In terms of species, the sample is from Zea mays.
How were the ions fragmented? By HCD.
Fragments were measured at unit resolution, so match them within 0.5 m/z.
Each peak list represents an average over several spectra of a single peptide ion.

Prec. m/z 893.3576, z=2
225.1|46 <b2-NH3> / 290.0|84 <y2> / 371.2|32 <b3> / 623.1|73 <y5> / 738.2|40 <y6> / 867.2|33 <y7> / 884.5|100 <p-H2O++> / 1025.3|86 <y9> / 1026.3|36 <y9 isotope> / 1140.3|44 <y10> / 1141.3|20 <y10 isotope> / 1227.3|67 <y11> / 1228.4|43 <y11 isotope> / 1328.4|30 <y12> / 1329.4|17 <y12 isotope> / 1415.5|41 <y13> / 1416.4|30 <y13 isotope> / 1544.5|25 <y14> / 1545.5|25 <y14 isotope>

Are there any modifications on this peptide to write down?
Negative.

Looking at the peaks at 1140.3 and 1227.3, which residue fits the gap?
A gap of 87.0 fits serine (S), residue mass 87.0.

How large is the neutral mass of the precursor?
With 1.00728 as the proton mass, (m/z − 1.00728) × 2 = 1784.701 Da.

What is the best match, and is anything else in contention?
  QLESTSDSAEDSMDDR | 0.99

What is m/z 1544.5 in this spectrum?
The peak at m/z 1544.5 is the ion y14, which here means the last 14 residues (ESTSDSAEDSMDDR), charge 1+.

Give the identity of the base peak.
The peak at m/z 884.5 is assigned to p-H2O++, which represents the whole peptide after loss of water.

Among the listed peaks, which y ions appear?
y2, y5, y6, y7, y9, y10, y11, y12, y13 and y14.

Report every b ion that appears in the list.
b3.